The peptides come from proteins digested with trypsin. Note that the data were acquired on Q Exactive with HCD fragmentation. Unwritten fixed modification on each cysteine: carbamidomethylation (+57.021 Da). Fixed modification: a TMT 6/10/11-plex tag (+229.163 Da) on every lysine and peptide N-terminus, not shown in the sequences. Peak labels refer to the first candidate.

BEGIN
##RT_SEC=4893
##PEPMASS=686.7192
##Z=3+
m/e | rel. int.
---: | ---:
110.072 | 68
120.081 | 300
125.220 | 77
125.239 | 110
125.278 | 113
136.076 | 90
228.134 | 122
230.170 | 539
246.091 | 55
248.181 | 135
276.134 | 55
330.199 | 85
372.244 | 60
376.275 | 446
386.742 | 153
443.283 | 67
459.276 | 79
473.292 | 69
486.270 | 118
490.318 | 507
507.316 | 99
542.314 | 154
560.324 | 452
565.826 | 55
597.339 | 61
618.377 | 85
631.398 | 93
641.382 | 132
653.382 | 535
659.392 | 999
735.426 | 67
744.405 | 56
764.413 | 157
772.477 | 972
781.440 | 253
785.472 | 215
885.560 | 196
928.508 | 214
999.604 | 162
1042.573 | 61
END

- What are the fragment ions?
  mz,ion
376.28,y1 +K
490.32,y2 +N
653.38,y3 +Y
781.44,y4 +Q
928.51,y5 +F
372.24,b2 +AA
459.28,b3 +S
560.32,b4 +T
659.39,b5 +V
772.48,b6 +L
885.56,b7 +L
999.60,b8 +N
473.29,y2-NH3
764.41,y4-NH3
542.31,b4-H2O
641.38,b5-H2O
631.40,a5
228.13,internal-LN
246.09,internal-NM
276.13,internal-FQ
120.08,immonium F
136.08,immonium Y
230.17,cleaved tag

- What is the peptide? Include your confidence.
  AASTVLLNMFQYNK [0.99]

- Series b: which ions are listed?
  b2, b3, b4, b5, b6, b7 and b8.

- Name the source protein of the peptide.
  Plakophilin 3b (A0A8C4Z339), residues 750 to 763.